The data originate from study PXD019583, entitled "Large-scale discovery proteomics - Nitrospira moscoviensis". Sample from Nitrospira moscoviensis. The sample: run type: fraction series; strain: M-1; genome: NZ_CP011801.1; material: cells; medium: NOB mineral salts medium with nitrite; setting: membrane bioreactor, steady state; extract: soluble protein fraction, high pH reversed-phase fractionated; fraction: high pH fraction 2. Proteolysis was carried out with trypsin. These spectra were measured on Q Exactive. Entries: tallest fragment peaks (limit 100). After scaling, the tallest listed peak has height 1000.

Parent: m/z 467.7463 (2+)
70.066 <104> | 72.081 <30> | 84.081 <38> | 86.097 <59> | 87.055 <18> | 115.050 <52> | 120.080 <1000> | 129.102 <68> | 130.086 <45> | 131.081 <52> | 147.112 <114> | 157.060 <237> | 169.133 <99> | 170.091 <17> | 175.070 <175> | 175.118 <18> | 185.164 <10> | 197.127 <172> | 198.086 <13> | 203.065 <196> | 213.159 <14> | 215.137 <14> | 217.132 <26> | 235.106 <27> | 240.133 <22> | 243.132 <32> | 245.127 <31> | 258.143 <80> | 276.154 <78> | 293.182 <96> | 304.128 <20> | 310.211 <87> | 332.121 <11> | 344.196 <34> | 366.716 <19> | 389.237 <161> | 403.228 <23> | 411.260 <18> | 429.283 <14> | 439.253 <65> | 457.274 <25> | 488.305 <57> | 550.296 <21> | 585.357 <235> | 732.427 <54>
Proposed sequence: SDFPVLEK 0.99
Calculated mass: 933.4807 Da
Precursor mass error: -2.9 ppm
Matched intensity: 85%
Backbone bonds with an ion: 6 of 7
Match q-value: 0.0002
Protein: N5-carboxyaminoimidazole ribonucleotide mutase (purE, A0A0K2GI72)
Residues: 34-41
Precursor neutral mass: 933.478 Da
Order not fixed by the main ion series: S1-D2
Fragment annotation: 70.066 P immonium; 72.081 V immonium; 84.081 K-NH3 immonium; 86.097 L/I immonium; 120.080 F immonium; 129.102 y1-H2O; 130.086 y1-NH3; 147.112 y1; 169.133 int PV-CO; 175.070 a2; 185.164 int VL-CO; 197.127 int PV; 203.065 b2; 213.159 int VL; 215.137 int LE-CO; 217.132 int FP-CO; 243.132 int LE; 245.127 int FP; 258.143 y2-H2O; 276.154 y2; 293.182 y5 2+; 310.211 int PVL; 332.121 b3-H2O; 344.196 int FPV; 366.716 y6 2+; 389.237 y3; 439.253 int PVLE; 488.305 y4; 585.357 y5; 732.427 y6